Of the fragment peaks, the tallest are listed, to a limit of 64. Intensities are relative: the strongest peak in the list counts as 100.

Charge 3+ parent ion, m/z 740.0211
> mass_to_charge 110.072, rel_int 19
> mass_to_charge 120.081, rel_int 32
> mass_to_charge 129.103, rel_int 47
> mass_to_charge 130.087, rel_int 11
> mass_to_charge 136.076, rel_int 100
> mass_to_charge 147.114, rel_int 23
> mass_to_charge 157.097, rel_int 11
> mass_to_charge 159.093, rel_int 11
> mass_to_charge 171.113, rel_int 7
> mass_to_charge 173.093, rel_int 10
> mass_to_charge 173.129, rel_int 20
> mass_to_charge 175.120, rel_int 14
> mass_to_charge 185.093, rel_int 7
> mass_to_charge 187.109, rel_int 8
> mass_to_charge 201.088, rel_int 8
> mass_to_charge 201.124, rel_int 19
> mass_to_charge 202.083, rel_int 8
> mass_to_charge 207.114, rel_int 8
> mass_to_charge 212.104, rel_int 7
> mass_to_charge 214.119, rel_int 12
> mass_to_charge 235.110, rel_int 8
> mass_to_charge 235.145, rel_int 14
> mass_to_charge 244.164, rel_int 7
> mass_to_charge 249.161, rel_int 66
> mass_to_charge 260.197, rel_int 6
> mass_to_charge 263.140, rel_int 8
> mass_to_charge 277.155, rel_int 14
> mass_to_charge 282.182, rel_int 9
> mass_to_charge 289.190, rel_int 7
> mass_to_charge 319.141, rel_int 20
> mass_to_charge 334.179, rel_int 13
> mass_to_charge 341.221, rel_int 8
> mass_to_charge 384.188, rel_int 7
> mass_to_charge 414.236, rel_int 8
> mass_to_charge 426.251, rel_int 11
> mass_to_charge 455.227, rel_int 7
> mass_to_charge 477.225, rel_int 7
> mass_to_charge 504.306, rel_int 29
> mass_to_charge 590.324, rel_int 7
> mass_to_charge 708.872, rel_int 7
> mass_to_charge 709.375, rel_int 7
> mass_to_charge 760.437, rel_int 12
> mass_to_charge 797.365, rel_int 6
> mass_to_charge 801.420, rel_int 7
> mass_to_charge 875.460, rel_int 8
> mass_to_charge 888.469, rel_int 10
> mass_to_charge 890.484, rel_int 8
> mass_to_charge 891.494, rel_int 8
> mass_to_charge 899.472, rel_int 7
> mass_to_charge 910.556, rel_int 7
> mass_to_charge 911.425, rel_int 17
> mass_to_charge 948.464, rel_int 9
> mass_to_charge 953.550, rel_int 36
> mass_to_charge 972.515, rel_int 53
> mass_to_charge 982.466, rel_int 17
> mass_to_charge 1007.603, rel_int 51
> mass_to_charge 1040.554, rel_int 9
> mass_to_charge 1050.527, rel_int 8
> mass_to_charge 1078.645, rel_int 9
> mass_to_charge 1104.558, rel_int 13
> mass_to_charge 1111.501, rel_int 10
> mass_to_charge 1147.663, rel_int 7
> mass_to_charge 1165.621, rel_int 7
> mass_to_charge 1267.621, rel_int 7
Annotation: 136.076 = immonium Y, 249.161 = a2, 129.103 = y1-H2O, 120.081 = immonium F, 147.114 = y1, 110.072 = immonium H, 201.124 = y2-NH3, 277.155 = b2, 1104.558 = y10, 334.179 = b3, 130.087 = y1-NH3, 426.251 = y4, 948.464 = y8, 1040.554 = y10-CH4SO, 1267.621 = y11, 801.420 = y7, 289.190 = y3
Peptide: YIGVSNETSYGVM[Oxidation]EFVHAAK
ID confidence: 90%
Runners-up: -
PTMs: oxidation on M13
Formula: C99H148N24O32S
Theoretical neutral mass: 2217.0412 Da
Precursor mass error: +0.1 ppm
Explained intensity: 42%
Bonds covered: 9 of 19
Observed mass: 2217.041 Da
Stretches of unproven order: Y1-I2, V4-S9, G11-V12, E14-V16

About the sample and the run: The proteins were cleaved with trypsin. Precursor fragmentation: HCD.